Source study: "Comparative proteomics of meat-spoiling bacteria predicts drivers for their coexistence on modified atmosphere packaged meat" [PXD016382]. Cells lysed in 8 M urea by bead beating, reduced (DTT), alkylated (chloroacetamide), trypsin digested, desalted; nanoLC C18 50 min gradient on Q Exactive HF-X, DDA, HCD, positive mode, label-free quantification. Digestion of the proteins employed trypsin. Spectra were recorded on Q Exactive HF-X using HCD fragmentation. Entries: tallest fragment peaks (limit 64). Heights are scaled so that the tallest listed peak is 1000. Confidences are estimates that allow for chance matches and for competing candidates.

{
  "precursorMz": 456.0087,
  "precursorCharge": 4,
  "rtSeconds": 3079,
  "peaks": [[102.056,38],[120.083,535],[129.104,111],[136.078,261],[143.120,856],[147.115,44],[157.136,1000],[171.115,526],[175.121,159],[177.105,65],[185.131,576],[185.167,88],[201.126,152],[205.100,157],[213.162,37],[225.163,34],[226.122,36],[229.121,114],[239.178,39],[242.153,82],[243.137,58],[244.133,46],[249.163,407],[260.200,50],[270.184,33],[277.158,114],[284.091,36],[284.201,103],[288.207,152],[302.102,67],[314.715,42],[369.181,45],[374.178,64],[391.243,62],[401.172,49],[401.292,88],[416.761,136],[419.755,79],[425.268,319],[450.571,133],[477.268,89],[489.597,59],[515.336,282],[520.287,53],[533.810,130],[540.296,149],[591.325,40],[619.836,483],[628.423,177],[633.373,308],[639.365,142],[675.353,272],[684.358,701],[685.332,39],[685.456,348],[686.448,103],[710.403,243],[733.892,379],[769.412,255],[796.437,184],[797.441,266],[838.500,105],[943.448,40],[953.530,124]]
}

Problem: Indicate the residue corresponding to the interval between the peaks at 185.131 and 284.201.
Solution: Spacing 99.070 -> valine (V), residue mass 99.068.

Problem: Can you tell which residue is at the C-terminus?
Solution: That is arginine (R).

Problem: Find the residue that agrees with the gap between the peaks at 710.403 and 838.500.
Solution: The interval measures 128.097 and matches lysine (K), residue mass 128.095.

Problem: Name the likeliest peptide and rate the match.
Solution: {"ALVAVEGDIDKAVDHLR": "very strong"}

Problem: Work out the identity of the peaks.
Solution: 102.06 [imm. E]; 143.12 [internal-VA-CO]; 157.14 [a2]; 171.12 [internal-VA]; 175.12 [y1]; 185.13 [b2]; 185.17 [internal-LV-CO]; 201.13 [internal-VE-CO]; 213.16 [internal-LV]; 229.12 [internal-VE]; 244.13 [internal-DK]; 270.18 [internal-VAV]; 284.09 [internal-EGD-H2O]; 284.20 [b3]; 288.21 [y2]; 302.10 [internal-EGD]; 401.17 [internal-VEGD]; 419.76 [y7 2+]; 425.27 [y3]; 477.27 [y8 2+]; 489.60 [y13 3+]; 533.81 [y9 2+]; 540.30 [y4]; 591.33 [y10 2+]; 619.84 [y11 2+]; 639.37 [y5]; 675.35 [y12-H2O 2+]; 684.36 [y12 2+]; 710.40 [y6]; 733.89 [y13 2+]; 769.41 [y14 2+]; 838.50 [y7]; 953.53 [y8]
Likely also present: IYLEMLK, charge 2, m/z 455.27; its peaks: 147.12 [y1]; 260.20 [y2]; 277.16 [b2]; 391.24 [y3]; 520.29 [y4]; 633.37 [y5]; 796.44 [y6]